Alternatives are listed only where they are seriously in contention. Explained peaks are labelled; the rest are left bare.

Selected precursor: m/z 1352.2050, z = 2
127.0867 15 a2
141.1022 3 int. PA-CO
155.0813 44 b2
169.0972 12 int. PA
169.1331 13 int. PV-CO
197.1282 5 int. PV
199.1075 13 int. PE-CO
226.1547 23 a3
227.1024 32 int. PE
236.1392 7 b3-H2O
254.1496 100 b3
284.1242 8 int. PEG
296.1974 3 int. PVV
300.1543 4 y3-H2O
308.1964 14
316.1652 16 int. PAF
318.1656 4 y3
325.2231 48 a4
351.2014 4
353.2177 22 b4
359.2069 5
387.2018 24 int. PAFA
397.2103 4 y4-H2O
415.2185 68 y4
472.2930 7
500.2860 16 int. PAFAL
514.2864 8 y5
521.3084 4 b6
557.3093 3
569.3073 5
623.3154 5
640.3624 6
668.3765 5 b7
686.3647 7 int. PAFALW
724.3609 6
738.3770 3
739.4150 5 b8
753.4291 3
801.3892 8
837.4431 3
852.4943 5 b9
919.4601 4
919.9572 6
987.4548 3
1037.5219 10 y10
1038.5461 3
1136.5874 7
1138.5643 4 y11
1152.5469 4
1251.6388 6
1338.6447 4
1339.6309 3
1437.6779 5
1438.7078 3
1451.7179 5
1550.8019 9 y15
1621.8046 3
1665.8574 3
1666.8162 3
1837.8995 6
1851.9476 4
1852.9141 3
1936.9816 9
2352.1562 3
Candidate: GPVVPAFALWDGELLTHSGLEVPEGL
Est. probability: 0.99
Lower-ranked matches: none close
Modified residues: none
Chemical formula: C126H191N29O37
Theoretical neutral mass: 2702.3956 Da
Matched intensity: 77%
Backbone bonds with an ion: 13 of 25
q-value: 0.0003
Protein: SPRY domain-containing protein 4 (SPRYD4, Q8WW59)
Position in protein: 182-207
Protein's organism: Homo sapiens
Observed mass: 2702.395 Da

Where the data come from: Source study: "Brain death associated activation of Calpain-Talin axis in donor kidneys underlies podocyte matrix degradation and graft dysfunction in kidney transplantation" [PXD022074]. Biological source: Homo sapiens. Sample conditions: run type: fraction series; material: kidney cortex biopsy, pooled; fraction: gel slice 20. Enzyme used for proteolysis: trypsin. The instrument used was Q Exactive HF.